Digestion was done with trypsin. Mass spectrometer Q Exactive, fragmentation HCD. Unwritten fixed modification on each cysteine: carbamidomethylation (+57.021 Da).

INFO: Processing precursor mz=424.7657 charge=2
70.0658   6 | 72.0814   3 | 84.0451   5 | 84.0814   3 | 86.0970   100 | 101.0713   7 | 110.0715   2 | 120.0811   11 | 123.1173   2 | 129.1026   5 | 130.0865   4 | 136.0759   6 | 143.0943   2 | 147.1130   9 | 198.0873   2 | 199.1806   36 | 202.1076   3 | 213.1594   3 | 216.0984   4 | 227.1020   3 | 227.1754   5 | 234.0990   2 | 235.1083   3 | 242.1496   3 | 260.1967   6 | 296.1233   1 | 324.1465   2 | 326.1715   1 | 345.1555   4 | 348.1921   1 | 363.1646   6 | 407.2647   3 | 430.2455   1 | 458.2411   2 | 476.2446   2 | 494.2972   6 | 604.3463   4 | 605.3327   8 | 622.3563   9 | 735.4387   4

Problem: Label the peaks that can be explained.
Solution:
147.1130,y1 +K
260.1967,y2 +L
407.2647,y3 +F
494.2972,y4 +S
622.3563,y5 +Q
735.4387,y6 +L
227.1754,b2 +LL
129.1026,y1-H2O
130.0865,y1-NH3
604.3463,y5-H2O
605.3327,y5-NH3
199.1806,a2
198.0873,internal-QS-H2O
216.0984,internal-QS
235.1083,internal-SF
242.1496,internal-LQ
345.1555,internal-QSF-H2O
348.1921,internal-SFL
363.1646,internal-QSF
84.0451,Q-NH3 immonium
84.0814,K-NH3 immonium
86.0970,L/I immonium
101.0713,Q immonium
120.0811,F immonium

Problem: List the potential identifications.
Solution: LLQSFLK (high)